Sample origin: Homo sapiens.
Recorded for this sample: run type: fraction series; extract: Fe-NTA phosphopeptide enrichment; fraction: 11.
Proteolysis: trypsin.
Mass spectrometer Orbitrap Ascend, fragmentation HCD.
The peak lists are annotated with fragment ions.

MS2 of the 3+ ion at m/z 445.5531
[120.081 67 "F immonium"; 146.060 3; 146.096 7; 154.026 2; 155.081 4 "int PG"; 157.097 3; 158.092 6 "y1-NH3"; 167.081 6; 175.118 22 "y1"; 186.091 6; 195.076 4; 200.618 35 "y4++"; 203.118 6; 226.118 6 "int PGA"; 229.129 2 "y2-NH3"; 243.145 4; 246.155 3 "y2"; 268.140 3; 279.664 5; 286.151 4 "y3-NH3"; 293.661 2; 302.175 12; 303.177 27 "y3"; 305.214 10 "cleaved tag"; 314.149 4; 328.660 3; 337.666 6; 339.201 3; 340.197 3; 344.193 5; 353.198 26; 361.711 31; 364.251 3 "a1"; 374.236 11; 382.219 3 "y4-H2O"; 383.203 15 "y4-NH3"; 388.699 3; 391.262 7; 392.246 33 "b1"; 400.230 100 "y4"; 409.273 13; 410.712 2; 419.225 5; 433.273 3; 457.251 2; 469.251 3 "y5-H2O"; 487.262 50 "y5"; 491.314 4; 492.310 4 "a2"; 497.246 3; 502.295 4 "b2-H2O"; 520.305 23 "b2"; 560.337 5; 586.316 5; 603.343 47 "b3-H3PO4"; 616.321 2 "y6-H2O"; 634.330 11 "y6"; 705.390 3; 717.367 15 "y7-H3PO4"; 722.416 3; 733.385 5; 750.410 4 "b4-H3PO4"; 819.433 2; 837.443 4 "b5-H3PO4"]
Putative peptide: (tmtpro)-SQT(ph)FSPGAR (confidence 99%)
Molecular formula: C48[13C]7H89N14[15N]2O20P; Monoisotopic mass: 1333.6352 Da; Precursor error: +1.7 ppm; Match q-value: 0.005; Protein match: Protein WWC3 (WWC3, Q9ULE0); Position in protein: 1031-1039; Taxon: Homo sapiens; Observed mass: 1333.637 Da; Stretches of unproven order: none